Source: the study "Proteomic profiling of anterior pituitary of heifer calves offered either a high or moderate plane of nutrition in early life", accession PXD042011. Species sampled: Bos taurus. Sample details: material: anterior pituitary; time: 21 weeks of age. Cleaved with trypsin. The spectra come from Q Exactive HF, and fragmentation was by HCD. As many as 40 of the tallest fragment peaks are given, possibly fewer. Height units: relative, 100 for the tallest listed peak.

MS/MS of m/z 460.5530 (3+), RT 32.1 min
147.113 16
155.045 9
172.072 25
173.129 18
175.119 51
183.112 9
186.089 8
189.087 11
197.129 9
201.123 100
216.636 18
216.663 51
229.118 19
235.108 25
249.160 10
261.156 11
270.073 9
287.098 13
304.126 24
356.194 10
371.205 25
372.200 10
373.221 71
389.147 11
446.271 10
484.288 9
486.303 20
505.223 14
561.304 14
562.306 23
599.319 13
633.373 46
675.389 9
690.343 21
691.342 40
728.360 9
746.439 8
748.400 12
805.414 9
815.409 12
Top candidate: RVDIDEFDENK (90%)
Elemental formula: C58H90N16O23
Mass error: +0.5 ppm
Bonds covered: 7 of 10
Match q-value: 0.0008
Organism: Bos taurus
Observed mass: 1378.637 Da
Order not shown by the fragments: R1-D3, D8-E9
Fragment assignments: 147.11 is y1 | 261.16 is y2 | 371.21 is b3 | 484.29 is b4 | 505.22 is y4 | 599.32 is b5 | 728.36 is b6